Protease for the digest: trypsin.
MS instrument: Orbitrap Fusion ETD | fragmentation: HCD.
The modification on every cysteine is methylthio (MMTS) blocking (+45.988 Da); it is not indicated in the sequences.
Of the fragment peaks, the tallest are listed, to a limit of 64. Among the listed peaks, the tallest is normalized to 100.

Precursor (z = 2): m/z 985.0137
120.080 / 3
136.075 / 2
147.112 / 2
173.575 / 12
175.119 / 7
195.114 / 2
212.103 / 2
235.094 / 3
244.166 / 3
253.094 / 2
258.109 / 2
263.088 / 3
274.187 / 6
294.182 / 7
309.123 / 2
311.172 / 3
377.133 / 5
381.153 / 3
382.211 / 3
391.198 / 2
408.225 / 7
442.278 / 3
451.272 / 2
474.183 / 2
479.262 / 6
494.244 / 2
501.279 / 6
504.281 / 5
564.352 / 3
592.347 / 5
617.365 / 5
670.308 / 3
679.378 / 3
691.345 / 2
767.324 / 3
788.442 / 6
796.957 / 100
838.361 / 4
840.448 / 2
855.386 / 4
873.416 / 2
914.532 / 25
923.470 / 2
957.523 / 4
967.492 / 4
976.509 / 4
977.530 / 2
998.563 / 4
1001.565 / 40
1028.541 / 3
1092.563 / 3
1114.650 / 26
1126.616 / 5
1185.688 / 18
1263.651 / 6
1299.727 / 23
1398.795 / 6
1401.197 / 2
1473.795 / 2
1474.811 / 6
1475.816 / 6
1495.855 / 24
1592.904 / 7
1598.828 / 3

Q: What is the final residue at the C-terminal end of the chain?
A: Arginine [R].

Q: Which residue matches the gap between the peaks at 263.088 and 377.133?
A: They sit 114.045 apart, and that matches asparagine (N) (residue mass 114.043).

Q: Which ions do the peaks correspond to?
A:
175.119  y1+
274.187  y2+
504.281  y4+
617.365  y5+
914.532  y8+
1001.565  y9+
501.279  y9++
1114.650  y10+
1185.688  y11+
1299.727  y12+
1398.795  y13+
1495.855  y14+
1592.904  y15+
796.957  y15++
263.088  b2+
377.133  b3+
474.183  b4+
670.308  b6+
855.386  b8+
788.442  y15-NH3++
767.324  b7-NH3+
838.361  b8-NH3+
235.094  a2+
976.509  prec-NH3++
195.114  int. PP
212.103  int. NP
294.182  int. PPV
311.172  int. PVN
382.211  int. PVNA
408.225  int. NPPV
479.262  int. PPVNA
592.347  int. PPVNAI

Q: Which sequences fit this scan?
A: LCNPPVNAISPTVITEVR (confidence 0.99)

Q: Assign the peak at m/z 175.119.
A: The ion y1+ accounts for m/z 175.119: the last residue (R), charge 1+.